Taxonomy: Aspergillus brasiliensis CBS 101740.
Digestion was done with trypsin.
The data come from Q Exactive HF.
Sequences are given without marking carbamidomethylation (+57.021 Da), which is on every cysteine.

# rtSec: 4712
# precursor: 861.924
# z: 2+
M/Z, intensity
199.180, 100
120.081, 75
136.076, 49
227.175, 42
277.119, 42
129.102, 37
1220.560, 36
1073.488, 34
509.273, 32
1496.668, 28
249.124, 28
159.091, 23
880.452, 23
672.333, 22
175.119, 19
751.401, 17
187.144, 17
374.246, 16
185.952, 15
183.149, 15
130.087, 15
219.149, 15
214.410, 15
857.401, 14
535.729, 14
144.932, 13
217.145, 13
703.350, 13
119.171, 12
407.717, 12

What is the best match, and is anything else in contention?
LIFEFSENAYFTNK 0.99

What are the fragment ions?
120.08 Imm-F; 129.10 y1-H2O; 130.09 y1-NH3; 136.08 Imm-Y; 199.18 a2; 227.18 b2; 249.12 int(FT); 277.12 int(FE); 374.25 b3; 509.27 y4; 672.33 y5; 1073.49 y9; 1220.56 y10; 1496.67 y12

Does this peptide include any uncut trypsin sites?
None were missed.